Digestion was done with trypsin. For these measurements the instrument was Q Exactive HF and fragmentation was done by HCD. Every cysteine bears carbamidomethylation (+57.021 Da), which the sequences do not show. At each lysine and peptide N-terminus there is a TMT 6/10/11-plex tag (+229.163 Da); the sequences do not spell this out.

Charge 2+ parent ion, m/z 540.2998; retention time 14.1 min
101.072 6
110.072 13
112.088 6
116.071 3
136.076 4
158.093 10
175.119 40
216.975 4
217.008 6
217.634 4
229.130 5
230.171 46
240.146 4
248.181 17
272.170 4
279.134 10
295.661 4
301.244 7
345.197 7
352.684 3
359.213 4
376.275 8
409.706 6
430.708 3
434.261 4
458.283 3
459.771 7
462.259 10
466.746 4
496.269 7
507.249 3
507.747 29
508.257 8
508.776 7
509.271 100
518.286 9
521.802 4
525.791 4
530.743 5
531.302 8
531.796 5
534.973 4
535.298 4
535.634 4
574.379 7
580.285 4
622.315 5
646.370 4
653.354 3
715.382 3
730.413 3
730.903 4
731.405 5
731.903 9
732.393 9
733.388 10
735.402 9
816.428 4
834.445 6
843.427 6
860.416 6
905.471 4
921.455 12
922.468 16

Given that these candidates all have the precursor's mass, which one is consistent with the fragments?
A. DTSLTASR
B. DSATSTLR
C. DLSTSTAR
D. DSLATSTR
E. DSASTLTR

Select C (DLSTSTAR).

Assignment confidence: almost certain
Assigned peaks: tag ion = 230.171 | y1 = 175.119 | y1-17 = 158.093 | b5 = 733.388 | y7 = 735.402 | p-18^2+ = 531.302 | b1 = 345.197 | immonium R-17 = 112.088 | b6 = 834.445 | y2-17 = 229.130 | y6 = 622.315 | b4 = 646.370 | b6-18 = 816.428 | b7 = 905.471 | b2 = 458.283 | b5-18 = 715.382